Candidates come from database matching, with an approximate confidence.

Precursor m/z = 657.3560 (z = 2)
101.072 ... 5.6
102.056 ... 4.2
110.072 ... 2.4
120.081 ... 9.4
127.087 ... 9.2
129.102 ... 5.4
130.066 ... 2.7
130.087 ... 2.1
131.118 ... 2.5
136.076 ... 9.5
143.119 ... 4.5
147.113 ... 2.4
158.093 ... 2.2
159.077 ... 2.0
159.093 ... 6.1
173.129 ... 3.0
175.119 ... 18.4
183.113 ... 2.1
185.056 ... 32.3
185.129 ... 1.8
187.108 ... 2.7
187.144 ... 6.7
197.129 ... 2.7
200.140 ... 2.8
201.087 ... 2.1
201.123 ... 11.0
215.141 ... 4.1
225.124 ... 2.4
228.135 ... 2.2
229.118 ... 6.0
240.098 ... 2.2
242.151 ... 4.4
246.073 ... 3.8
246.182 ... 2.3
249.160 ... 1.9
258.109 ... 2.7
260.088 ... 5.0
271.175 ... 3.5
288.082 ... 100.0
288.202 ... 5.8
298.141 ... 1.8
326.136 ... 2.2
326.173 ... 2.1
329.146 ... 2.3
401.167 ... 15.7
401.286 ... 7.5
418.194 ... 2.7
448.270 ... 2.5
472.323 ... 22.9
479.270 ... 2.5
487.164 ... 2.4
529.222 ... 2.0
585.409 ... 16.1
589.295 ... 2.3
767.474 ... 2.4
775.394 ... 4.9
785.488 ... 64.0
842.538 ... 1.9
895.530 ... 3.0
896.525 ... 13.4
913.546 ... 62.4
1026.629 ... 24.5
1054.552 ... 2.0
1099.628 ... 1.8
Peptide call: [+57.0215]-DDLQEAIALLR
Reliability: 45%
Runners-up: DD[+57.0215]LQEAIALLR (20%); D[+57.0215]DLQEAIALLR (15%)
The doubt is over which residue is modified.
Peak annotations, assuming the first:
101.072 ... 5.6 imm Q
102.056 ... 4.2 imm E
110.072 ... 2.4 unassigned
120.081 ... 9.4 unassigned
127.087 ... 9.2 unassigned
129.102 ... 5.4 unassigned
130.066 ... 2.7 unassigned
130.087 ... 2.1 unassigned
131.118 ... 2.5 unassigned
136.076 ... 9.5 unassigned
143.119 ... 4.5 unassigned
147.113 ... 2.4 unassigned
158.093 ... 2.2 y1-NH3
159.077 ... 2.0 unassigned
159.093 ... 6.1 unassigned
173.129 ... 3.0 unassigned
175.119 ... 18.4 y1
183.113 ... 2.1 unassigned
185.056 ... 32.3 unassigned
185.129 ... 1.8 AI internal
187.108 ... 2.7 unassigned
187.144 ... 6.7 unassigned
197.129 ... 2.7 unassigned
200.140 ... 2.8 unassigned
201.087 ... 2.1 EA internal
201.123 ... 11.0 DL-CO internal
215.141 ... 4.1 unassigned
225.124 ... 2.4 unassigned
228.135 ... 2.2 unassigned
229.118 ... 6.0 DL internal
240.098 ... 2.2 QE-H2O internal
242.151 ... 4.4 LQ internal
246.073 ... 3.8 unassigned
246.182 ... 2.3 unassigned
249.160 ... 1.9 unassigned
258.109 ... 2.7 QE internal
260.088 ... 5.0 a2
271.175 ... 3.5 y2-NH3
288.082 ... 100.0 b2
288.202 ... 5.8 y2
298.141 ... 1.8 unassigned
326.136 ... 2.2 unassigned
326.173 ... 2.1 unassigned
329.146 ... 2.3 QEA internal
401.167 ... 15.7 b3
401.286 ... 7.5 y3
418.194 ... 2.7 unassigned
448.270 ... 2.5 y8-H2O 2+
472.323 ... 22.9 y4
479.270 ... 2.5 unassigned
487.164 ... 2.4 unassigned
529.222 ... 2.0 b4
585.409 ... 16.1 y5
589.295 ... 2.3 unassigned
767.474 ... 2.4 y7-H2O
775.394 ... 4.9 unassigned
785.488 ... 64.0 y7
842.538 ... 1.9 unassigned
895.530 ... 3.0 y8-H2O
896.525 ... 13.4 y8-NH3
913.546 ... 62.4 y8
1026.629 ... 24.5 y9
1054.552 ... 2.0 unassigned
1099.628 ... 1.8 unassigned

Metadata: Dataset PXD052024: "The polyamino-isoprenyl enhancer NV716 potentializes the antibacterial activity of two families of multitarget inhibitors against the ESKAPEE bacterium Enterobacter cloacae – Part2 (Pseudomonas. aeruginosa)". Origin (species): Pseudomonas aeruginosa BWHPSA046. Recorded for this sample: strain: PAO1; material: total cell lysate; extract: streptavidin enrichment of desthiobiotin-clicked proteins. The protease used was trypsin. Mass spectrometer used: Q Exactive Plus. The software merged each recognised isotope cluster into one peak at charge 1.